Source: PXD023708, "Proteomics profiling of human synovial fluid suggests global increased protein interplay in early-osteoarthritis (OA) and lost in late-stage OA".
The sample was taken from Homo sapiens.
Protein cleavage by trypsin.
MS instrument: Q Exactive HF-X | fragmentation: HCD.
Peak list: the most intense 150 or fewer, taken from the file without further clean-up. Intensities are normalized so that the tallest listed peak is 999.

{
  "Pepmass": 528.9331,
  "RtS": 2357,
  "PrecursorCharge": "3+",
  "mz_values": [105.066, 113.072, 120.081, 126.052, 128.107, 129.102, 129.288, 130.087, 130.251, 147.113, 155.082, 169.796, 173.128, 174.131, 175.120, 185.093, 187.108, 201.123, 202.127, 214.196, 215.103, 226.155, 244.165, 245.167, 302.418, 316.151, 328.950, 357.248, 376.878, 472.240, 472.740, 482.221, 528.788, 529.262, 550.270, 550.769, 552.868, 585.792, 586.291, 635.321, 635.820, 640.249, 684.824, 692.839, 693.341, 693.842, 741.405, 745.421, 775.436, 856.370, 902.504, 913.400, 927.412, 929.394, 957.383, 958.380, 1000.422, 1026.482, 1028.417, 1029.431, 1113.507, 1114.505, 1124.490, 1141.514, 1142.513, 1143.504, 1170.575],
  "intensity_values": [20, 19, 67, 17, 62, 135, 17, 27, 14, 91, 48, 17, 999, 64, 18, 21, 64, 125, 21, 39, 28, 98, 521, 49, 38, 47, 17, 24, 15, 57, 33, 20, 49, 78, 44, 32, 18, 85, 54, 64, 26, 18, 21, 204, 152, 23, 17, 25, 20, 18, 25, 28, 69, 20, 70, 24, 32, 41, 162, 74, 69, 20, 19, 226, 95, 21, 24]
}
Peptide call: SIDVAC(+57.02)H(+57.02)PGYALPK, 90%
Mass error: +0.5 ppm; From protein: Complement factor H (CFH, P08603); Residues: 411-424
Peak assignments:
147.113 → y1
244.165 → y2
357.248 → y3
745.421 → y7
550.270 → y9(2+)
1170.575 → y10
585.792 → y10(2+)
635.321 → y11(2+)
692.839 → y12(2+)
201.123 → b2
316.151 → b3
129.102 → y1-H2O
130.087 → y1-NH3
226.155 → y2-H2O
173.128 → a2
155.082 → PG internal
187.108 → DV-CO internal
215.103 → DV internal
174.131 → a2 iso1
202.127 → b2 iso1
245.167 → y2 iso1
550.769 → y9(2+) iso1
586.291 → y10(2+) iso1
635.820 → y11(2+) iso1
693.341 → y12(2+) iso1
693.842 → y12(2+) iso2